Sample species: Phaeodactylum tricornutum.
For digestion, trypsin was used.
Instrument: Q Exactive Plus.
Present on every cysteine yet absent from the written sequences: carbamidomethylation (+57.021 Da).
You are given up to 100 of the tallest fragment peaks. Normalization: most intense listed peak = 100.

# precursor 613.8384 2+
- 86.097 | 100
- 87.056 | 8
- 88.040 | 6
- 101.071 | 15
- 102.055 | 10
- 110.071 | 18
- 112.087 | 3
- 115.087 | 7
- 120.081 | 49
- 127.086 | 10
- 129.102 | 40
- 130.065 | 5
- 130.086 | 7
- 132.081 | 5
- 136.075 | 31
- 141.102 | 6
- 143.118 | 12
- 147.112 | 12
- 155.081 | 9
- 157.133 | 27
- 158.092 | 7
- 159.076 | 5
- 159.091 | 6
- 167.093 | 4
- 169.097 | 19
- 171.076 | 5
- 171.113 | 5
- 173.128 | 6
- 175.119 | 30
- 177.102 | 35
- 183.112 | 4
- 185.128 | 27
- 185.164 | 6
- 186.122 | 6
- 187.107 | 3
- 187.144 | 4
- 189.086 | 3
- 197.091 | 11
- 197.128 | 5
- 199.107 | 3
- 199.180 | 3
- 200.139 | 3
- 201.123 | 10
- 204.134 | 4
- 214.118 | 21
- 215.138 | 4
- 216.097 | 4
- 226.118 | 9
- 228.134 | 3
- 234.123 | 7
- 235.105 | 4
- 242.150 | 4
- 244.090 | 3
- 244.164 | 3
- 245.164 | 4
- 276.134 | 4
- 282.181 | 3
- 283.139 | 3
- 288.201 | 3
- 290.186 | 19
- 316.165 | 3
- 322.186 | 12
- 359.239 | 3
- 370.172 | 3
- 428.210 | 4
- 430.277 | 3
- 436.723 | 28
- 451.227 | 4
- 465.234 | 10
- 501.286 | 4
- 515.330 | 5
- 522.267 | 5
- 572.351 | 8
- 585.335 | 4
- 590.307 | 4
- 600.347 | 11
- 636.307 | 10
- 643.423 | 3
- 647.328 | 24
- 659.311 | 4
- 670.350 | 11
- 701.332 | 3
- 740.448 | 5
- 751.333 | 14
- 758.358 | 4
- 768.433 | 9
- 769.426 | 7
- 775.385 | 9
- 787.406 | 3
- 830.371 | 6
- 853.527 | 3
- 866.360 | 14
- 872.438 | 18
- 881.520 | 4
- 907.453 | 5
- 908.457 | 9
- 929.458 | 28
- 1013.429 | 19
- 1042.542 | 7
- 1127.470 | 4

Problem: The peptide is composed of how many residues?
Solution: Peptide length = 12 residues.

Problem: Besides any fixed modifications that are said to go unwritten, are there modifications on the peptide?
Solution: No reportable modification.

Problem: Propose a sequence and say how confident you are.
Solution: ALLGPQGCAALR (prob. 0.99)

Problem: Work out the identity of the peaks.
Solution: 86.097 imm L/I | 101.071 imm Q | 112.087 imm R-17 | 157.133 a2 | 158.092 y1-17 | 175.119 y1 | 185.128 b2 | 283.139 internal-GPQ | 288.201 y2 | 359.239 y3 | 428.210 y8-17^2 | 430.277 y4 | 436.723 y8^2 | 465.234 y9^2 | 590.307 y5 | 647.328 y6 | 758.358 y7-17 | 775.385 y7 | 872.438 y8 | 929.458 y9 | 1042.542 y10
Further peaks fit a co-eluting peptide: VNFDDNAEFR/2 at m/z 613.78, with 214.118 b2 | 322.186 y2 | 451.227 y3 | 522.267 y4 | 636.307 y5 | 751.333 y6 | 866.360 y7 | 1013.429 y8 | 1127.470 y9